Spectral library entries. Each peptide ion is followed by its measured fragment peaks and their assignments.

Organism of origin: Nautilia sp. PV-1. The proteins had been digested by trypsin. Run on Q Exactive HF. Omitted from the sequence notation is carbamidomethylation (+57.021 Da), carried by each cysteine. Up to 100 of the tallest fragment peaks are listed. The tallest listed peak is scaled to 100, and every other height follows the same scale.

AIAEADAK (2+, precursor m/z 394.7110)
```text
  102.055 <1> "immonium E"
  110.071 <3>
  113.071 <1>
  114.091 <1>
  128.107 <2>
  129.102 <16> "y1-18"
  130.086 <8> "y1-17"
  136.075 <1>
  141.066 <6>
  147.113 <14> "y1"
  155.081 <2>
  157.133 <100> "a2"
  158.092 <18>
  173.092 <5> "int AE-28"
  175.119 <6>
  179.082 <1>
  185.128 <19> "b2"
  186.087 <12>
  200.139 <5> "y2-18"
  201.086 <15> "int AE"
  214.736 <11>
  218.149 <34> "y2"
  218.545 <1>
  227.102 <1>
  237.123 <1>
  240.133 <3>
  254.149 <1>
  256.164 <1> "b3"
  258.108 <4> "int ADA"
  272.123 <5> "int AEA"
  288.202 <1>
  298.102 <1> "int EAD-18"
  299.170 <4>
  315.165 <3> "y3-18"
  316.113 <4> "int EAD"
  333.175 <10> "y3"
  341.145 <1>
  369.139 <4>
  376.207 <2>
  386.202 <2> "y4-18"
  387.150 <10> "int AEAD"
  404.213 <16> "y4"
  416.295 <2>
  417.245 <1>
  430.192 <3>
  434.234 <2>
  458.188 <4>
  473.245 <3>
  491.256 <32>
  515.245 <5> "y5-18"
  533.255 <11> "y5"
  545.334 <2>
  586.282 <2> "y6-18"
  586.329 <1>
  604.291 <69> "y6"
  604.341 <17>
  685.357 <5>
  717.377 <1> "y7"
```
How sure: confident, 99%

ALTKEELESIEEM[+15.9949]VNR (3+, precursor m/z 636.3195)
```text
  102.055 <13> "immonium E"
  110.072 <81>
  120.081 <21>
  129.102 <37>
  145.871 <9>
  157.134 <60> "a2"
  173.129 <42>
  175.119 <42> "y1"
  185.128 <34> "b2"
  201.124 <16>
  214.118 <19>
  214.314 <54>
  214.327 <100>
  215.139 <15>
  243.133 <10>
  244.165 <12>
  289.161 <38> "y2"
  314.171 <10>
  356.173 <11>
  388.116 <15>
  388.229 <17> "y3"
  398.207 <13>
  406.712 <17>
  407.212 <34>
  471.267 <18> "y4-64"
  535.266 <41> "y4"
  588.323 <31>
  600.309 <49> "y5-64"
  664.311 <66> "y5"
  672.356 <17> "b6"
  675.356 <92>
  711.341 <19>
  729.354 <91> "y6-64"
  775.339 <16> "y6-18"
  785.439 <19> "b7"
  793.350 <92> "y6"
  799.382 <12>
  810.940 <31>
  812.415 <34>
  813.419 <46>
  817.390 <13>
  823.444 <14>
  824.447 <33>
  846.458 <58>
  880.464 <12>
  914.481 <36> "b8"
  925.502 <12>
  929.474 <15>
  953.539 <12>
  979.532 <19>
  980.534 <41>
  983.503 <37> "b9-18"
  1001.513 <34> "b9"
  1065.621 <18>
  1092.616 <36>
  1093.613 <42>
  1140.541 <12>
```
How sure: confident, 99%

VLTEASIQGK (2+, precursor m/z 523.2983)
```text
  105.575 <4>
  110.072 <7>
  120.081 <21>
  126.127 <5>
  128.135 <5>
  129.102 <38> "y1-18"
  130.086 <10> "y1-17"
  130.141 <7>
  136.076 <48>
  147.113 <22> "y1"
  169.097 <8>
  173.150 <5>
  175.119 <46>
  175.156 <7>
  178.053 <17>
  185.165 <75> "a2"
  187.144 <7>
  193.097 <23>
  203.102 <8>
  204.134 <18> "y2"
  209.092 <7>
  213.087 <5>
  213.160 <31> "b2"
  214.961 <9>
  214.973 <52>
  221.092 <8>
  231.097 <16>
  231.112 <7>
  235.144 <7>
  249.123 <22>
  275.207 <5>
  277.117 <6>
  294.180 <6>
  299.191 <7>
  314.181 <7> "y3-18"
  315.165 <16> "y3-17"
  332.192 <22> "y3"
  371.156 <7>
  381.041 <5>
  428.853 <6>
  445.276 <7> "y4"
  446.862 <5>
  462.419 <5>
  464.756 <6> "y9-18^2"
  474.261 <47>
  482.262 <9>
  483.266 <100>
  532.307 <9> "y5"
  592.344 <15>
  603.343 <33> "y6"
  612.254 <26>
  649.327 <18>
  656.341 <17>
  705.431 <6>
  713.301 <63>
  732.387 <23> "y7"
  769.427 <6>
  775.376 <5>
  782.413 <6>
  826.386 <22>
  833.438 <66> "y8"
  946.517 <7> "y9"
```
How sure: confident, 99%